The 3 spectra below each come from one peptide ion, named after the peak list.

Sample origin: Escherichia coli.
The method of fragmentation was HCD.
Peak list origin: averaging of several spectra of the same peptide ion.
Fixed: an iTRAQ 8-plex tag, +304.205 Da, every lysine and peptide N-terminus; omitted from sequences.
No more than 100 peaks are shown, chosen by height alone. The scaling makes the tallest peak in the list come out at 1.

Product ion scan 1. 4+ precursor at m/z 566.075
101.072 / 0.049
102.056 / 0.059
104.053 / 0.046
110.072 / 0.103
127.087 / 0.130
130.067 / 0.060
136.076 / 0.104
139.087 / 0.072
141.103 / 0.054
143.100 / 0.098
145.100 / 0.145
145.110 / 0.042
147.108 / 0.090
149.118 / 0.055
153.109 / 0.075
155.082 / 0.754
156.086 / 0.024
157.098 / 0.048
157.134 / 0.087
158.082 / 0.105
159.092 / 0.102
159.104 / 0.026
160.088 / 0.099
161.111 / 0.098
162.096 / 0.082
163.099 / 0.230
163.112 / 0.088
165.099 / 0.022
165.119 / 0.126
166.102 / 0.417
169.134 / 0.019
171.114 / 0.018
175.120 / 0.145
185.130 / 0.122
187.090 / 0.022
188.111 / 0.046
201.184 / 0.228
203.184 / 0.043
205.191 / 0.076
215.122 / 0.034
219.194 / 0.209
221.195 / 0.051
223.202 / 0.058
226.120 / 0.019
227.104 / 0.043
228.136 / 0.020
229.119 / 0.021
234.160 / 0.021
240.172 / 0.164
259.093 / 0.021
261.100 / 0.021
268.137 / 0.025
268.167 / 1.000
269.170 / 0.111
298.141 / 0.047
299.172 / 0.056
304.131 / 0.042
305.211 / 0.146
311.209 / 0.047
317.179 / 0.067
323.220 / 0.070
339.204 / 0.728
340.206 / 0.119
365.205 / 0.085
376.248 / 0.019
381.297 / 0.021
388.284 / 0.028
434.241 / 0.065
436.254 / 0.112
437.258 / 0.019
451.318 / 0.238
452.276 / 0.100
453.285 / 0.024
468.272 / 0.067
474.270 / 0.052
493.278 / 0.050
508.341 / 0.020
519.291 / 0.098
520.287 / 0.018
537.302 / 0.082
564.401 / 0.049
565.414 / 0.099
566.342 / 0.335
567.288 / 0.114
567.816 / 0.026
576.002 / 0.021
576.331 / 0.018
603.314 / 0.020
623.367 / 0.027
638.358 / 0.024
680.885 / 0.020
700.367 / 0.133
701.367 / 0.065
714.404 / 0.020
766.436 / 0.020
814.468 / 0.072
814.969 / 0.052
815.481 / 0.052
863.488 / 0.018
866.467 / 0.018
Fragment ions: 175.12 y1 +R, 474.27 y4 +AVE, 603.31 y5 +E, 700.37 y6 +P, 623.37 y8 2+ +KL, 680.89 y9 2+ +D, 814.47 y12 2+ +PGL, 436.25 b1 +M, 537.30 b2 +T, 229.12 y4-NH3 2+, 519.29 b2-H2O, 102.06 immonium E, 104.05 immonium M, 305.21 intact tag, 437.26 b1 iso1, 520.29 b2-H2O iso1, 701.37 y6 iso1, 814.97 y12 2+ iso1, 815.48 y12 2+ iso2
Sequence: MTPPGLDKLPEAVER, highly likely
Mods: only the fixed ones; Elemental formula: C86[13C]14H169N25[15N]2O29S; Calculated monoisotopic mass: 2260.2711 Da; Source protein: UDP-N-acetylmuramoylalanine--D-glutamate ligase (murD, P14900)

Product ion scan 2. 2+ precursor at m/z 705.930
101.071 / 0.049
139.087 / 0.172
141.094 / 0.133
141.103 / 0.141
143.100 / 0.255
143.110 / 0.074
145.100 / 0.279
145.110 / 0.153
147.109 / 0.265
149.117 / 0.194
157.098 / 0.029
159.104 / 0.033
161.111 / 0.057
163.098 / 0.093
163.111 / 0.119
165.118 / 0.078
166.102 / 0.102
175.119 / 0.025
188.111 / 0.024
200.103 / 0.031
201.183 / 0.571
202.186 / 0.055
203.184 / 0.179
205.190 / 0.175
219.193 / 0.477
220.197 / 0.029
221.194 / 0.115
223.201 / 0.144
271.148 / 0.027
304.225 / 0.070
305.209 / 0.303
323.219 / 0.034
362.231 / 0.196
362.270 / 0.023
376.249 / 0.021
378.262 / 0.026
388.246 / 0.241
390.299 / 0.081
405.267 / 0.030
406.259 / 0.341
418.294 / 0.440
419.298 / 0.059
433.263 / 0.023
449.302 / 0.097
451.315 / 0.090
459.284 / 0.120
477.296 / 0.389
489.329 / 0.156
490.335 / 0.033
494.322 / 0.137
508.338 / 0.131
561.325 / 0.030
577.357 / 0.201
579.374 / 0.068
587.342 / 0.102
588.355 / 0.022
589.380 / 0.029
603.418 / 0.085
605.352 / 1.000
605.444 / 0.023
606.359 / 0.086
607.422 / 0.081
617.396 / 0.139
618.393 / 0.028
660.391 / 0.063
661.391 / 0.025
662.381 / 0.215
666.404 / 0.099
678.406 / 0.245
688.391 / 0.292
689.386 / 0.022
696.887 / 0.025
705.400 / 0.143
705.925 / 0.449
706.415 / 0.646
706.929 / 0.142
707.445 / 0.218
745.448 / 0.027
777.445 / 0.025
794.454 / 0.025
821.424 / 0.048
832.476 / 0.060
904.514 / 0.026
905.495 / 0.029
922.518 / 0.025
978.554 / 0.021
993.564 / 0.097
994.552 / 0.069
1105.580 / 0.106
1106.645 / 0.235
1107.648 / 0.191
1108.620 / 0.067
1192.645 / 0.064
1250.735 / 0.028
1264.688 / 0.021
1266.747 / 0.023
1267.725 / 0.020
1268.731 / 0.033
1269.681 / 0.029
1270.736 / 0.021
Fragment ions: 451.32 y1 +K, 508.34 y2 +G, 579.37 y3 +A, 666.40 y4 +S, 794.45 y5 +Q, 922.52 y6 +Q, 993.56 y7 +A, 418.29 b1 +L, 489.33 b2 +A, 617.40 b3 +Q, 745.45 b4 +Q, 832.48 b5 +S, 777.45 y5-NH3, 904.51 y6-H2O, 905.50 y6-NH3, 390.30 a1, 705.93 precursor 2+, 101.07 immonium Q, 305.21 intact tag, 419.30 b1 iso1, 490.34 b2 iso1, 618.39 b3 iso1, 706.42 precursor 2+ iso1, 706.93 precursor 2+ iso2, 994.55 y7 iso1
Sequence: LAQQSAGK, highly likely
Mods: only the fixed ones; Elemental formula: C47[13C]14H107N17[15N]2O18; Calculated monoisotopic mass: 1409.8452 Da; Source protein: Alpha-2-macroglobulin (yfhM, P76578)

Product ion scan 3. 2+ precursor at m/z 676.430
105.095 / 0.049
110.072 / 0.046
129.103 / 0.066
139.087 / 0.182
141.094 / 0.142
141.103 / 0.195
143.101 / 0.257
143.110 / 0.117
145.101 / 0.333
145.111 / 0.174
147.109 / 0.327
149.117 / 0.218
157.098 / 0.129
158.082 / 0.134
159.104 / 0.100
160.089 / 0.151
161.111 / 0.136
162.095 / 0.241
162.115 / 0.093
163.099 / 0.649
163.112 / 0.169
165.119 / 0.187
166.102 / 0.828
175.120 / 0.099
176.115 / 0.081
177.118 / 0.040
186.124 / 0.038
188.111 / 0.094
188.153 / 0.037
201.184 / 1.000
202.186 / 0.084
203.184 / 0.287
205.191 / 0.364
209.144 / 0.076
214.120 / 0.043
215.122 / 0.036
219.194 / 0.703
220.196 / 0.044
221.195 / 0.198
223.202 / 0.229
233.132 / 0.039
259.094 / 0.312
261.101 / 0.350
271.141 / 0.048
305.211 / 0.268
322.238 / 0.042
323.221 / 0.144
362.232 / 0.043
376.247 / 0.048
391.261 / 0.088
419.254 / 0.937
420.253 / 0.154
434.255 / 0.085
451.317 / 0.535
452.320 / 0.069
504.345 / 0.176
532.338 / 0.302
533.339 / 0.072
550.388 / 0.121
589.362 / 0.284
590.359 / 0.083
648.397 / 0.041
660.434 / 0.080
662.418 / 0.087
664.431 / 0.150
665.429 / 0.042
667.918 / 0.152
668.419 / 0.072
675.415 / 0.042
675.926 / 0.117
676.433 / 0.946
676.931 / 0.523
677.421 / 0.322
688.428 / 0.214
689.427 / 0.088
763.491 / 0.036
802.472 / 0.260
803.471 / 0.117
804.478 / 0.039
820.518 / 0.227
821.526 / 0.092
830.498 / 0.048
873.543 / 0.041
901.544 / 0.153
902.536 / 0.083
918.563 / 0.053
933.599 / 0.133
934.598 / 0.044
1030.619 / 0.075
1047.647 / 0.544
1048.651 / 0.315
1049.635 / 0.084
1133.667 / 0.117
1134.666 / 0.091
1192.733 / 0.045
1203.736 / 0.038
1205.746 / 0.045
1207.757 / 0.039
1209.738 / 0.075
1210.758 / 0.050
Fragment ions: 451.32 y1 +K, 550.39 y2 +V, 664.43 y3 +N, 763.49 y4 +V, 820.52 y5 +G, 933.60 y6 +I, 419.25 b1 +N, 532.34 b2 +I, 589.36 b3 +G, 688.43 b4 +V, 802.47 b5 +N, 901.54 b6 +V, 391.26 a1, 504.35 a2, 660.43 a4, 873.54 a6, 667.92 precursor-NH3 2+, 676.43 precursor 2+, 271.14 internal GVN, 305.21 intact tag, 420.25 b1 iso1, 452.32 y1 iso1, 533.34 b2 iso1, 590.36 b3 iso1, 665.43 y3 iso1, 668.42 precursor-NH3 2+ iso1, 676.93 precursor 2+ iso1, 689.43 b4 iso1, 803.47 b5 iso1, 804.48 b5 iso2, 821.53 y5 iso1, 902.54 b6 iso1, 934.60 y6 iso1
Sequence: NIGVNVK, almost certain
Mods: only the fixed ones; Elemental formula: C46[13C]14H106N16[15N]2O16; Calculated monoisotopic mass: 1350.8445 Da; Source protein: Periplasmic oligopeptide-binding protein OppA (oppA, P23843)